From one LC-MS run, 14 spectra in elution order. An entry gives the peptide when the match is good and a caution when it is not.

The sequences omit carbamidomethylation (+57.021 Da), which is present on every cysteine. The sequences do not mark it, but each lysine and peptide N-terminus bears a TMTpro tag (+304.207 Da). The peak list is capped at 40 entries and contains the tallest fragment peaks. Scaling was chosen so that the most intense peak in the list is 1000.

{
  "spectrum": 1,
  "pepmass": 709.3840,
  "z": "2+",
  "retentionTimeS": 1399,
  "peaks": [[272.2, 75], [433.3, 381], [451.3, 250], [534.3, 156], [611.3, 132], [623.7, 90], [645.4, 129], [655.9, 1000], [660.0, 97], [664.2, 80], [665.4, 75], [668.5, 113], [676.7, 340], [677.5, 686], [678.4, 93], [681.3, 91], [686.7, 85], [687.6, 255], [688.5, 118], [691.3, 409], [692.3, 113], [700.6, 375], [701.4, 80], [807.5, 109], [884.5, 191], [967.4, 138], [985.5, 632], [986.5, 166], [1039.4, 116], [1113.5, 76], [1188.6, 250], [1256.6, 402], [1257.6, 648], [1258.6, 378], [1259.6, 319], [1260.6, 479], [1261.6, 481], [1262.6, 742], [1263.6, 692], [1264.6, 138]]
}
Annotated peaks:
b1 433.3
y1 451.3
b2 534.3
y2 611.3
precursor-H2O++ 700.6
b5 807.5
y5 884.5
b6 967.4
y6 985.5
y6 13C 986.5
Sequence: QTGN[Deamidated]TCK
Assignment confidence: good, 85%
Competing matches: none in contention

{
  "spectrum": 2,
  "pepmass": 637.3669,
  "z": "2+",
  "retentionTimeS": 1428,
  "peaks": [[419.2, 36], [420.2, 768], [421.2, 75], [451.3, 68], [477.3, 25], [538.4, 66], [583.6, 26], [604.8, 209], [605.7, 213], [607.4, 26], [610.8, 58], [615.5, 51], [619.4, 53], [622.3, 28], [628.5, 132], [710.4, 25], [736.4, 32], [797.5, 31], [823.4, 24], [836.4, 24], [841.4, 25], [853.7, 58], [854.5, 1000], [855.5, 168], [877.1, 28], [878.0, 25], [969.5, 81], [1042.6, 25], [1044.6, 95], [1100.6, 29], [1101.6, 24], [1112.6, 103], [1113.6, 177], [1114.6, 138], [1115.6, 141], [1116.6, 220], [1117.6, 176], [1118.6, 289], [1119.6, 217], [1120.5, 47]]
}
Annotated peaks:
b1 420.2
b1 13C 421.2
y1 451.3
b2 477.3
y2 538.4
a4 607.4
y3-NH3 622.3
precursor-H2O++ 628.5
y4 710.4
b5 736.4
y5 797.5
b6 823.4
y6-H2O 836.4
y6 854.5
y6 13C 855.5
Sequence: N[Deamidated]GSATSK
Assignment confidence: firm, 98%
Competing matches: none in contention

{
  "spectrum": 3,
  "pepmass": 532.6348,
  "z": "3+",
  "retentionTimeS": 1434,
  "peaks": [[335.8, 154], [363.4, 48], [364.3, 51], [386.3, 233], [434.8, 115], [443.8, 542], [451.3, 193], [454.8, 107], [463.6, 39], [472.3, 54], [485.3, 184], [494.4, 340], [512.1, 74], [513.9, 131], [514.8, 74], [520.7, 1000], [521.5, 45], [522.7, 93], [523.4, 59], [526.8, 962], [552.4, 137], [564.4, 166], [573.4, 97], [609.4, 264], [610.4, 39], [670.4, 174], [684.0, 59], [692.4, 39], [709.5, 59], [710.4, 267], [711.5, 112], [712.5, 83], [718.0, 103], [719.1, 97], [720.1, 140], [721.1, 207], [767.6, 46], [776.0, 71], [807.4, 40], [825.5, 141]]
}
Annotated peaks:
b3++ 335.8
b4++ 386.3
b5-H2O++ 434.8
b5++ 443.8
y1 451.3
y6-H2O++ 454.8
b6-H2O++ 485.3
b6++ 494.4
b7-H2O++ 513.9
b7++ 522.7
precursor-H2O+++ 526.8
y2 552.4
b8-H2O++ 564.4
b8++ 573.4
y3 609.4
y3 13C 610.4
b3 670.4
y4-H2O 692.4
y4 710.4
y4 13C 711.5
y5-H2O 807.4
y5 825.5
Sequence: VEHTN[Deamidated]TGTK
Assignment confidence: firm, 99%
Competing matches: none in contention

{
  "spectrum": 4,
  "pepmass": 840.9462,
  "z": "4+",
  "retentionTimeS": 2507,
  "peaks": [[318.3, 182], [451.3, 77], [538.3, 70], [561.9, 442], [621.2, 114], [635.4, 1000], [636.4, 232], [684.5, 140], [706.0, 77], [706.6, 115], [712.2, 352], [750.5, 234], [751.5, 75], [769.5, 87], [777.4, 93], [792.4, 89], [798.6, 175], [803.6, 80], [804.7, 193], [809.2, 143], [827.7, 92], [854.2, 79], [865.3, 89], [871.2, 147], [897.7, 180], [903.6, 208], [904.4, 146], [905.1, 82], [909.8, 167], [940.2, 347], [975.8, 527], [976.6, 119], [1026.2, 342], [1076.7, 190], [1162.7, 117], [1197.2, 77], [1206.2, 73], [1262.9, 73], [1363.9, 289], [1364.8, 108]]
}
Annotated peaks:
y3++ 318.3
y1 451.3
y2 538.3
b4++ 561.9
y3 635.4
y3 13C 636.4
y11++ 706.6
y4 750.5
y4 13C 751.5
y13++ 777.4
b9++ 803.6
y14++ 827.7
b10++ 854.2
b12++ 940.2
b13++ 975.8
b14++ 1026.2
b15++ 1076.7
b17++ 1162.7
b18-H2O++ 1197.2
b18++ 1206.2
b19++ 1262.9
b21++ 1363.9
Sequence: QQEKPEGAETTAATTN[Deamidated]GSLSDPSK
Assignment confidence: good, 85%
Competing matches: none in contention

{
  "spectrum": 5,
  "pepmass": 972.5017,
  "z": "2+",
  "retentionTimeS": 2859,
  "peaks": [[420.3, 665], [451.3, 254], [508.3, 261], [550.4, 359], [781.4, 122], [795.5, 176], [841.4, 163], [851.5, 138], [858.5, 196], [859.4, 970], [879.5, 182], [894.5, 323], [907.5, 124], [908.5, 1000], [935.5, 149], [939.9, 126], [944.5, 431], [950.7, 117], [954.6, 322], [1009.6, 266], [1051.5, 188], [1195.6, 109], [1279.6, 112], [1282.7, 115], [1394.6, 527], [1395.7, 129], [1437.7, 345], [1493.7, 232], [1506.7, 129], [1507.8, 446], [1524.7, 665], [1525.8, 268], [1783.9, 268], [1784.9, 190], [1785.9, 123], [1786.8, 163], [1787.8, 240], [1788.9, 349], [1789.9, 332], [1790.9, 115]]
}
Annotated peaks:
b1 420.3
y1 451.3
y2 550.4
y5 851.5
a5 907.5
b5 935.5
y7 1009.6
y8 1195.6
b9 1279.6
y9 1282.7
b10 1394.6
b10 13C 1395.7
b11 1493.7
y11-H2O 1506.7
y11-NH3 1507.8
y11 1524.7
y11 13C 1525.8
Sequence: N[Deamidated]QNSWGTGEDVK
Assignment confidence: fair, 80%
Competing matches: NQN[Deamidated]SWGTGEDVK [speculative, 15%]
These differ only in where the modification sits.

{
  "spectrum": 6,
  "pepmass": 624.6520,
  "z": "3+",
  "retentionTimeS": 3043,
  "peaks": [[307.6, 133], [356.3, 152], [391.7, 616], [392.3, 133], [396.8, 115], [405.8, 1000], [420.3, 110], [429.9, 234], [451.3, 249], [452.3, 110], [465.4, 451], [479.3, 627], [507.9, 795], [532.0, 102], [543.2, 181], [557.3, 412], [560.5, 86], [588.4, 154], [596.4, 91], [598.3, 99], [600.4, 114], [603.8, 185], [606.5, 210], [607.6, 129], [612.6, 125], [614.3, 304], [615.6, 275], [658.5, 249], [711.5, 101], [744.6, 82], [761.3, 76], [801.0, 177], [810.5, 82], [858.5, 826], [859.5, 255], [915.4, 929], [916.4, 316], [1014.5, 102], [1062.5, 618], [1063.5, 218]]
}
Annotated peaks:
b3++ 307.6
b4++ 356.3
a1 392.3
b5++ 405.8
b1 420.3
y7++ 429.9
b6++ 479.3
b7++ 507.9
y9++ 532.0
b2 557.3
b3-H2O 596.4
b3 614.3
y12++ 658.5
b4 711.5
b11++ 744.6
y6 761.3
b12++ 801.0
b5 810.5
y7 858.5
y7 13C 859.5
y8 915.4
y8 13C 916.4
b7 1014.5
y9 1062.5
y9 13C 1063.5
Sequence: DHGPVFGPCSQ[Deamidated]LPR
Assignment confidence: good, 90%
Competing matches: none in contention

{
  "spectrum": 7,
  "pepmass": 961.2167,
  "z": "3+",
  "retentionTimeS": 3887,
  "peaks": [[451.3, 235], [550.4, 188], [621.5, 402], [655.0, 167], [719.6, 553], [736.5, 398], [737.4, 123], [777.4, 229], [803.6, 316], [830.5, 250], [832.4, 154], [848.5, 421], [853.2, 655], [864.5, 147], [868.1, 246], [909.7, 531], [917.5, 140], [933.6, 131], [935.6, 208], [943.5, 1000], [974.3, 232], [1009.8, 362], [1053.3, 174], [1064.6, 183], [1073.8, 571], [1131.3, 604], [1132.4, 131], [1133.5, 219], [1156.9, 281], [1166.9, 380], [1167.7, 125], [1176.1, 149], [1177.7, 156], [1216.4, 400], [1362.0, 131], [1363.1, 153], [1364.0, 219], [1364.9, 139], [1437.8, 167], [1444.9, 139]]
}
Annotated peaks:
y1 451.3
y2 550.4
y3 621.5
b6++ 655.0
b7++ 719.6
y4 736.5
y4 13C 737.4
b4 777.4
b9++ 803.6
b10++ 853.2
y5 864.5
b11++ 909.7
y6-H2O 917.5
y6 935.6
b12++ 974.3
b13++ 1009.8
y14++ 1053.3
y7 1064.6
b14++ 1073.8
b15++ 1131.3
b16++ 1166.9
y8 1177.7
b17++ 1216.4
b7 1437.8
y11 1444.9
Sequence: EDLDKVEPAVIEAQN[Deamidated]AVK
Assignment confidence: firm, 99%
Competing matches: none in contention

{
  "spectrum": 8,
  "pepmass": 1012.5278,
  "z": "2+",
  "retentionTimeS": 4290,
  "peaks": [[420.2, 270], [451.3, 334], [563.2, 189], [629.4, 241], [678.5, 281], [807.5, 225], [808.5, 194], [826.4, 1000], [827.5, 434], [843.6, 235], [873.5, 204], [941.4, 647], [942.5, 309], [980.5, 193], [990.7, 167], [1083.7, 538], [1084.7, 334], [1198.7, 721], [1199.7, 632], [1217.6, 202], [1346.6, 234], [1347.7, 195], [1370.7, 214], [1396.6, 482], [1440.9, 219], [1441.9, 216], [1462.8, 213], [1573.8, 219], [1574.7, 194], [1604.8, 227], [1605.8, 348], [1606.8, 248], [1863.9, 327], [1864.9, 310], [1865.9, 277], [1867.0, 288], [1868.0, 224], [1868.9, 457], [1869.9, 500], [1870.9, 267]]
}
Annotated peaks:
b1 420.2
y1 451.3
y3 678.5
y4 807.5
b5 826.4
b5 13C 827.5
b6 941.4
b6 13C 942.5
y6 1083.7
y6 13C 1084.7
y7 1198.7
y7 13C 1199.7
b8 1217.6
b9 1346.6
b9 13C 1347.7
y9 1370.7
b11 1573.8
b11 13C 1574.7
y11 1604.8
Sequence: DSFGN[Deamidated]DYIENLK
Assignment confidence: firm, 98%
Competing matches: none in contention

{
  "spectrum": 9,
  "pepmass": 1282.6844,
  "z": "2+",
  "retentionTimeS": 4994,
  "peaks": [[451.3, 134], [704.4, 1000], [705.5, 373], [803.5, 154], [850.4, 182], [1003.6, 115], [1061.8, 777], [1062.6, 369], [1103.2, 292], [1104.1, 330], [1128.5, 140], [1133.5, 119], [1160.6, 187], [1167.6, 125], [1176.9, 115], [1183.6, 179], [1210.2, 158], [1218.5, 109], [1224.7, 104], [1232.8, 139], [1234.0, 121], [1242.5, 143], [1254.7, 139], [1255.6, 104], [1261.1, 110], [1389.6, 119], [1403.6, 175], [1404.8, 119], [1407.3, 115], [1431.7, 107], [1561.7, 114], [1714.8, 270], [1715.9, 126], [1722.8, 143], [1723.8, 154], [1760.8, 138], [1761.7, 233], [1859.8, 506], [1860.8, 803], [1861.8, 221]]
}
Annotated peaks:
y1 451.3
y4 704.4
y4 13C 705.5
y5 803.5
y7 1003.6
b8 1160.6
y11 or a11 1403.6
b11 1431.7
b14 1760.8
b15 1859.8
Sequence: SPGELAWDAAEEAEVPGVK with an M+1 precursor
Assignment confidence: good, 90%
Competing matches: none in contention

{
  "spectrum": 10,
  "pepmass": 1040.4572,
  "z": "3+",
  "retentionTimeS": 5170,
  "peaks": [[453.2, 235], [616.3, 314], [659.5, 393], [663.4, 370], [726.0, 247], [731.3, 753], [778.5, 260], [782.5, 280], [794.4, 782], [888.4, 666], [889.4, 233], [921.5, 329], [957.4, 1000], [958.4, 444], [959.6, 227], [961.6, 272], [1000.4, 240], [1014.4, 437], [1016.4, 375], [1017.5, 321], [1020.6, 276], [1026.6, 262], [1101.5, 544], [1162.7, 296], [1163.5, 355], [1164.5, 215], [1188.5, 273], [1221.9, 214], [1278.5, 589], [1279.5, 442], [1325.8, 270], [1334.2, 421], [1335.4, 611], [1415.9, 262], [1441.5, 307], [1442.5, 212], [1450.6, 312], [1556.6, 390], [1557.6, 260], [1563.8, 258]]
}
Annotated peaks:
y3 453.2
y4 616.3
b4 663.4
b11++ 726.0
y5 731.3
b12++ 782.5
b5 794.4
y6 888.4
y6 13C 889.4
b14++ 921.5
b6 957.4
b6 13C 958.4
b7 1014.4
y7 1016.4
b8 1101.5
y8 1163.5
y8 13C 1164.5
b9 1188.5
y9 1278.5
y9 13C 1279.5
b20++ 1334.2
b21++ 1415.9
y10 1441.5
y10 13C 1442.5
b11 1450.6
y11 1556.6
y11 13C 1557.6
b12 1563.8
Sequence: SAAEMYGSSFDLDYDFQR[Deamidated]DYYDR
Assignment confidence: good, 90%
Competing matches: none in contention

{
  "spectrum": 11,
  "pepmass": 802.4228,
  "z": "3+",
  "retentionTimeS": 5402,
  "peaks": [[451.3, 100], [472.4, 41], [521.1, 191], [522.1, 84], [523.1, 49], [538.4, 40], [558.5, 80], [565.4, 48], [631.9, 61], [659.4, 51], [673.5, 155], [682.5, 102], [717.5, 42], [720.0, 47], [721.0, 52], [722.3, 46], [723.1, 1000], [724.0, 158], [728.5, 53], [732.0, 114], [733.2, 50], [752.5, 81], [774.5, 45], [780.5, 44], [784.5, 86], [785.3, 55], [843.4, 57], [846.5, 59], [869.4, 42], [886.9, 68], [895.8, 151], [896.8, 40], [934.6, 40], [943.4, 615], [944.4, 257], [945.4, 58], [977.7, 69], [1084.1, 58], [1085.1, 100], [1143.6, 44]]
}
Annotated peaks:
y8++ 472.4
b2 521.1
b2 13C 522.1
b9-H2O++ 673.5
b9++ 682.5
b10-H2O++ 723.1
b10++ 732.0
y8 943.4
y8 13C 944.4
y10 1143.6
Sequence: SELVITWETVPEELQN[Deamidated]GR
Assignment confidence: good, 85%
Competing matches: SELVITWETVPEELQ[Deamidated]NGR [speculative, 5%]
These differ only in where the modification sits.

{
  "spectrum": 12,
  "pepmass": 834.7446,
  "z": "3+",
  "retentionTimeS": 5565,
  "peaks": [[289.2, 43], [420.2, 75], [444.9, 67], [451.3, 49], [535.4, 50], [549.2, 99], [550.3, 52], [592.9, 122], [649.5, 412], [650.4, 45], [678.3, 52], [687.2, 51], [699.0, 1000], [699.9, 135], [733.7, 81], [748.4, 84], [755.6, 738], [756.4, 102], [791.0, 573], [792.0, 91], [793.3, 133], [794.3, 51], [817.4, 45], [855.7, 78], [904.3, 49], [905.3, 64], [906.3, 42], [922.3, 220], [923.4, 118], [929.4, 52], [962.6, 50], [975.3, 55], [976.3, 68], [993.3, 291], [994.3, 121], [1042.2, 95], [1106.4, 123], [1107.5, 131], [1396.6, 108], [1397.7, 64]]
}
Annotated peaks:
y2 289.2
y3 420.2
y4 549.2
b8++ 592.9
b9++ 649.5
y5 678.3
b10++ 699.0
b4 748.4
b11++ 755.6
b12++ 791.0
y6 793.3
y6 13C 794.3
b5-H2O 817.4
b13++ 855.7
y7-H2O 904.3
y7-NH3 905.3
y7 922.3
y7 13C 923.4
y8-H2O 975.3
y8-NH3 976.3
y8 993.3
y8 13C 994.3
b16++ 1042.2
y9 1106.4
b17++ 1107.5
b10 1396.6
b10 13C 1397.7
Sequence: CVALSAYDLVLAEDEEMNR
Assignment confidence: firm, 99%
Competing matches: none in contention

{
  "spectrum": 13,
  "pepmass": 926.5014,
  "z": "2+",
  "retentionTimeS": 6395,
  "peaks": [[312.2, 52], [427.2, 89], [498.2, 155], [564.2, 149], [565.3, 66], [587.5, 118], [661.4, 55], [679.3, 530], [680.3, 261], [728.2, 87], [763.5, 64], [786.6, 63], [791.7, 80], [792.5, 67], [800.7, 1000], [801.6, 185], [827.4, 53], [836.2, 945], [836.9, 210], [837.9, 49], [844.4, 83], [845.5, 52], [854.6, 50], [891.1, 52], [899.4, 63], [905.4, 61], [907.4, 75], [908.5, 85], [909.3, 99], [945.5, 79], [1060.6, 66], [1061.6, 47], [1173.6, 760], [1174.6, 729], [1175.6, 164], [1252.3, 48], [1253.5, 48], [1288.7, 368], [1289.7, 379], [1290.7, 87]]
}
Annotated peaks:
y5 564.2
y5 13C 565.3
y6-H2O 661.4
y6 679.3
y6 13C 680.3
b5 844.4
b5 13C 845.5
y8 907.4
b6 945.5
b7 1060.6
b7 13C 1061.6
b8 1173.6
b9 1288.7
Sequence: LVVDLTDIDPDVAY
Assignment confidence: fair, 80%
Competing matches: none in contention

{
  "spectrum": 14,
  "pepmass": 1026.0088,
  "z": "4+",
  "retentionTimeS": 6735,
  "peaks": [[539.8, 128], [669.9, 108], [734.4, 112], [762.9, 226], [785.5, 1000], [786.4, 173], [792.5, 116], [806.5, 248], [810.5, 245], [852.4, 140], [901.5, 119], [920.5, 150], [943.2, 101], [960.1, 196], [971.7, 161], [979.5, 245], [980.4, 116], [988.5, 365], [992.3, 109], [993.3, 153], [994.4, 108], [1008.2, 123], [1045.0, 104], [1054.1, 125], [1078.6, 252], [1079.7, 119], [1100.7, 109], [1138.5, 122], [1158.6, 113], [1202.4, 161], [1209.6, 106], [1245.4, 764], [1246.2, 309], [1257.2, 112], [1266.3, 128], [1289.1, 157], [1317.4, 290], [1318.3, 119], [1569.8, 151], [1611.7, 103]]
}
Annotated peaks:
y15++ 785.5
b13++ 806.5
a6 852.4
b7 979.5
b7 13C 980.4
y20++ 1054.1
b8 1078.6
b8 13C 1079.7
b9 1209.6
y24++ 1245.4
b22-H2O++ 1257.2
b22++ 1266.3
y25++ 1289.1
y26++ 1317.4
y15 1569.8
b13 1611.7
Sequence: SNTDSAVVMEEGSPGEVPVLVEPPGLEDVEAALGMDR with an M+1 precursor
Assignment confidence: good, 90%
Competing matches: none in contention

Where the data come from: Source species: Homo sapiens. Digestion: trypsin. Peptides were fragmented with CID and the spectra were recorded on Orbitrap Eclipse. Fragment m/z values are accurate only to about 0.5.